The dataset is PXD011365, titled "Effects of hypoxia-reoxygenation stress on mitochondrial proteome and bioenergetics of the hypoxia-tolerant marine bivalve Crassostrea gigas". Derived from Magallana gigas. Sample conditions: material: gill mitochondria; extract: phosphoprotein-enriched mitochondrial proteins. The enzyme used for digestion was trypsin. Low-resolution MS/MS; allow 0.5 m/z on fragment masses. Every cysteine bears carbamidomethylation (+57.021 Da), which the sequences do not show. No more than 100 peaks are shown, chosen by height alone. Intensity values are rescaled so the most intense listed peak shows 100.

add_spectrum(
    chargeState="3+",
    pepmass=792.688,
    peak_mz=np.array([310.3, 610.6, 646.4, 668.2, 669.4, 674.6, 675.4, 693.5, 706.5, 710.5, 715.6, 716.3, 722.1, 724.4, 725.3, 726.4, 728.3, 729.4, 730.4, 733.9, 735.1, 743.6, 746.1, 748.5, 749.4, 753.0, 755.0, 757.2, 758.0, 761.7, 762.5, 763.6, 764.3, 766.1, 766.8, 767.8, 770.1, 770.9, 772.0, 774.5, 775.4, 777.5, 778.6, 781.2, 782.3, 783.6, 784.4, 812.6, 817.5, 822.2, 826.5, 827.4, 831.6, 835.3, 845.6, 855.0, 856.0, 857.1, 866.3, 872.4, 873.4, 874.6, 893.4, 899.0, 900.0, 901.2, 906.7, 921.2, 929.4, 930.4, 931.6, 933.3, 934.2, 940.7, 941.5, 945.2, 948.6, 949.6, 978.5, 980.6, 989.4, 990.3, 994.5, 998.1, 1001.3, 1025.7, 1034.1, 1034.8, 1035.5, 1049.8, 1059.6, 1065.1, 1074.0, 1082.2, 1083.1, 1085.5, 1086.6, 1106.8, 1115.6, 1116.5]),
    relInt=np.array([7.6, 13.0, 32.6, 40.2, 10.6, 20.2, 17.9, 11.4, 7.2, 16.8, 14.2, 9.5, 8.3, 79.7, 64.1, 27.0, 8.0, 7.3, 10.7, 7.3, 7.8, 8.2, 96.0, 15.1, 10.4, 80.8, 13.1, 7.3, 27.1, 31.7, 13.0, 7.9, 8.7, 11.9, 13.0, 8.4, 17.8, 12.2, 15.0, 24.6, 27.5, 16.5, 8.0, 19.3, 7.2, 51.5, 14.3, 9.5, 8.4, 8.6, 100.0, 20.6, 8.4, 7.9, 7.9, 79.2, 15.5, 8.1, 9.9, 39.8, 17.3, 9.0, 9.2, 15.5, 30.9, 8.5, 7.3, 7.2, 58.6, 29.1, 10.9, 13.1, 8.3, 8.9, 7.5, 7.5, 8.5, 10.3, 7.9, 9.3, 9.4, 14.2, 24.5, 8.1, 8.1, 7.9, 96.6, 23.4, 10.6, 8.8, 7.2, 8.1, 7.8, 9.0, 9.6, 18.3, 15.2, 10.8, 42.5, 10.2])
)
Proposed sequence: M[+15.9949]RDEEDEIWAGVGFGPNFYK
Confidence in the match: 99%
Competing matches: nothing close
Molecular formula: C107H150N26O34S
Monoisotopic mass: 2375.0528 Da
Matched intensity: 45%
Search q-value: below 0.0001
Order not shown by the fragments: M1-E7, I8-A10, P16-F18
Interpreted peaks: {"646.4": "b_10(2+)", "668.2": "y_5", "669.4": "y_5+i", "674.6": "b_11(2+)", "724.4": "b_12(2+)", "725.3": "y_6", "726.4": "y_6+i", "728.3": "y_13(2+)", "753.0": "b_13(2+)", "764.3": "a_6", "826.5": "b_14(2+)", "855.0": "b_15(2+)", "872.4": "y_7", "873.4": "y_7+i", "921.2": "b_7", "929.4": "y_8", "930.4": "y_8+i", "1034.1": "b_18(2+)", "1085.5": "y_10", "1086.6": "y_10+i", "1115.6": "b_19(2+)"}